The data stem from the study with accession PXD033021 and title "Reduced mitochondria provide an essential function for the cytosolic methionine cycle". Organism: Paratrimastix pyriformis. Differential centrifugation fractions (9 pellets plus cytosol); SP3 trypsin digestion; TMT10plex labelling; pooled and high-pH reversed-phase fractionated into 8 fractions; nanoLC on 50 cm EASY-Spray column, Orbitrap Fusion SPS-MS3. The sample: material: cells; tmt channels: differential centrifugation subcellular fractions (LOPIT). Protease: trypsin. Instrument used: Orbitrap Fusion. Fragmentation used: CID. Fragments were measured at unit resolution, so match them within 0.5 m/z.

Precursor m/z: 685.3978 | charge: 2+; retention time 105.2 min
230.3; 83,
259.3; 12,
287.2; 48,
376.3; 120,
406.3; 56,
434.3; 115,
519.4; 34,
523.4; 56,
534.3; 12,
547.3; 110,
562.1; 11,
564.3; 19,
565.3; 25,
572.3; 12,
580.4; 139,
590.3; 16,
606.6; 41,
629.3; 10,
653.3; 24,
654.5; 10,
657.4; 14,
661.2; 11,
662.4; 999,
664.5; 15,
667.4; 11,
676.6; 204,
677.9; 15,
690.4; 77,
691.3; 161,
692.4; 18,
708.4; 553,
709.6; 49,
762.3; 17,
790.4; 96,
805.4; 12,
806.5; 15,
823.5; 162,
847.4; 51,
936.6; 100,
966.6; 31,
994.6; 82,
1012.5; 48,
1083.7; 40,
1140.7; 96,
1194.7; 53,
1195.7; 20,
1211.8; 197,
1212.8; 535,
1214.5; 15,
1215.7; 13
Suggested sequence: [+229.1629]-GFLDQGFK[+229.1629] (99%)
Matched intensity: 67%
Bonds covered: 7 of 7
Organism: Paratrimastix pyriformis
Stretches of unproven order: none
Interpreted peaks:
259.3 a1
287.2 b1
376.3 y1
406.3 a2
434.3 b2
519.4 a3
523.4 y2
547.3 b3
580.4 y3
662.4 b4
676.6 precursor-18(2+)
690.4 y4-18
708.4 y4
709.6 y4 13C
790.4 b5
823.5 y5
847.4 b6
936.6 y6
966.6 a7
994.6 b7
1083.7 y7